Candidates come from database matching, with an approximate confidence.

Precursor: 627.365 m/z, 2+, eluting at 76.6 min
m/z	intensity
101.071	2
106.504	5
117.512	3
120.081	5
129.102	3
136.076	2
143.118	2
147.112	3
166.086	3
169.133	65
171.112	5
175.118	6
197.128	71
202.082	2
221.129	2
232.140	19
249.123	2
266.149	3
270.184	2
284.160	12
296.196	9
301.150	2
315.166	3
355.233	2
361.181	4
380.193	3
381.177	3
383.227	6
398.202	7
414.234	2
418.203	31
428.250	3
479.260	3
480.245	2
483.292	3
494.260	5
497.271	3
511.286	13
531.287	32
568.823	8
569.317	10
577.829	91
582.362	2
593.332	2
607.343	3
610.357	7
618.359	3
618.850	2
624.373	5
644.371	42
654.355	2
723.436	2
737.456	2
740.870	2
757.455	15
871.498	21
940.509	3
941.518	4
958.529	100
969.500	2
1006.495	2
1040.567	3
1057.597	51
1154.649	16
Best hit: VPVSNLLLGEGR (0.99)
Chemical formula: C55H96N16O17
Calculated mass: 1252.7139 Da
Explained intensity: 91%
From protein: Acyl-CoA dehydrogenase family member 11 (AXG93_1543s1150, A0A176VXF5)
Position in protein: 645-656
Residues whose order the peaks leave open: none
Peaks accounted for:
y1 175.118
y2 232.140
y3 361.181
y4 418.203
y5 531.287
y6 644.371
y7 757.455
y8 871.498
y9 958.529
y10 1057.597
y11 1154.649
y11^2 577.829
b2 197.128
b3 296.196
b4 383.227
b5 497.271
b6 610.357
b7 723.436
y10-NH3 1040.567
y11-H2O^2 568.823
y11-NH3^2 569.317
b5-H2O 479.260
b5-NH3 480.245
b6-NH3 593.332
a2 169.133
a4 355.233
a6 582.362
p-H2O^2 618.359
p-NH3^2 618.850
internal-LG-CO 143.118
internal-LG 171.112
internal-SN 202.082
internal-PVS-H2O 266.149
internal-PVS 284.160
internal-VSN 301.150
internal-SNL 315.166
internal-PVSN 398.202
internal-VSNL 414.234
internal-SNLL 428.250
internal-PVSNL 511.286
internal-PVSNLL 624.373

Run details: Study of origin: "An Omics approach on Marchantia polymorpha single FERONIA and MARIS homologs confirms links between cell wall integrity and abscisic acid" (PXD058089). The sample is from Marchantia polymorpha. Sample details: run type: fraction series; material: thallus with rhizoids; pooled conditions: Tak-1, Tak-2, Mpfer-1, Mpmri-1; extract: strong cation exchange fractionation; fraction: SCX fraction 8. enzyme=trypsin. Which instrument and fragmentation? Q Exactive Plus and HCD.